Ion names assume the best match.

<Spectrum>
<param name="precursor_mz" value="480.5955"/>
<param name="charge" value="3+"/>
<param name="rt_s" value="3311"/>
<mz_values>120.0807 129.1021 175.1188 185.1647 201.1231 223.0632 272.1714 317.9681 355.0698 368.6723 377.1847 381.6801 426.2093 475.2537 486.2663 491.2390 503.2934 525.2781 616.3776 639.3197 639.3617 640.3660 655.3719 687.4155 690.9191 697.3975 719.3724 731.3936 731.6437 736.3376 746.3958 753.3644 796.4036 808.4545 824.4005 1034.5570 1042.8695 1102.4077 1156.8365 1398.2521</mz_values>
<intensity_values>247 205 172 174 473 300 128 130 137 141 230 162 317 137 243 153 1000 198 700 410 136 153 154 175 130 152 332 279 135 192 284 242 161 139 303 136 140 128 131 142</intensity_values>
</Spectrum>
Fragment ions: 175.12 -> y1; 368.67 -> b7-NH3^2+; 377.18 -> b7^2+; 426.21 -> b4; 486.27 -> y4-NH3; 503.29 -> y4; 525.28 -> b5; 616.38 -> y5; 639.32 -> b6; 687.42 -> y6; 736.34 -> b7-NH3; 753.36 -> b7; 796.40 -> a8; 824.40 -> b8
Peptide call: RPGDVNNAINTLR
Confidence: secure
Chemical formula: C59H102N22O20
Theoretical neutral mass: 1438.7641 Da
Mass error: +0.4 ppm
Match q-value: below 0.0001
Protein match: RING-type E3 ubiquitin transferase (CHLRE_09g398350v5, A0A2K3DD15)
Measured neutral mass: 1438.765 Da

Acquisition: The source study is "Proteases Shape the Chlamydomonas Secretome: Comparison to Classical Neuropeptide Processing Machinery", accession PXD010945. Material from Chlamydomonas reinhardtii was analysed. Sample conditions: material: soluble secretome of mating gametes; extract: SDS-PAGE gel slice, tryptic digest. Proteins were proteolysed with trypsin. Which instrument? Orbitrap Fusion.